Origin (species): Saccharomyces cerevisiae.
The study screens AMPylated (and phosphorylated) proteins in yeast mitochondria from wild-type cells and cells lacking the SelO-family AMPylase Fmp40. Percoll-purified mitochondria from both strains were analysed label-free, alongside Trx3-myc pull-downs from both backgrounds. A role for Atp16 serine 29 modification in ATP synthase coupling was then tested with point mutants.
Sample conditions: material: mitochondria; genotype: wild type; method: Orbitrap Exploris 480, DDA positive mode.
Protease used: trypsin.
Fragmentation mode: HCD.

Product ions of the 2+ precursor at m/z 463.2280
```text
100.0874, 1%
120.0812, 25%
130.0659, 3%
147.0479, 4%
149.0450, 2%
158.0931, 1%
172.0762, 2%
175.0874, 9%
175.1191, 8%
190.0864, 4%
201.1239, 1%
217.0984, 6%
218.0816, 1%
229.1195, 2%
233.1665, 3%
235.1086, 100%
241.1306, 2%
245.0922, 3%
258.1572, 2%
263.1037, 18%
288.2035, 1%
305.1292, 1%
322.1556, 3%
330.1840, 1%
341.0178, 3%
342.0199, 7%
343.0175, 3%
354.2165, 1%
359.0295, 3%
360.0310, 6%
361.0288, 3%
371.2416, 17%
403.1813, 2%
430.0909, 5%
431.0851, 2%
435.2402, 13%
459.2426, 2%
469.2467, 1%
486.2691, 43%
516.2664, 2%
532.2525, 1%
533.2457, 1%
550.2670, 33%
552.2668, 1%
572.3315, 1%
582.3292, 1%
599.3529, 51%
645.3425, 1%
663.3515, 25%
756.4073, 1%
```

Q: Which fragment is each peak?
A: 175.1191: y1 | 322.1556: y2 | 435.2402: y3 | 550.2670: y4 | 663.3515: y5 | 263.1037: b2 | 158.0931: y1-NH3 | 258.1572: y2-CH4SO | 305.1292: y2-NH3 | 371.2416: y3-CH4SO | 486.2691: y4-CH4SO | 532.2525: y4-H2O | 533.2457: y4-NH3 | 599.3529: y5-CH4SO | 645.3425: y5-H2O | 245.0922: b2-H2O | 235.1086: a2 | 201.1239: int. ID-CO | 229.1195: int. ID | 120.0812: imm(F)

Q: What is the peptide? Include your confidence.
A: {"DFIDLM(+15.99)R": 0.99}

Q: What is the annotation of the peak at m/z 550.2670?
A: You are looking at y4 at m/z 550.2670, which corresponds to the last 4 residues (DLMR), charge 1+.

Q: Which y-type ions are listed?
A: y1, y2, y3, y4 and y5.

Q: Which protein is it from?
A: Citrate synthase, mitochondrial (CIT1, P00890), residues 261 to 267.

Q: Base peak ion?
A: It is a2 at m/z 235.1086: the first 2 residues (DF), charge 1+, minus CO.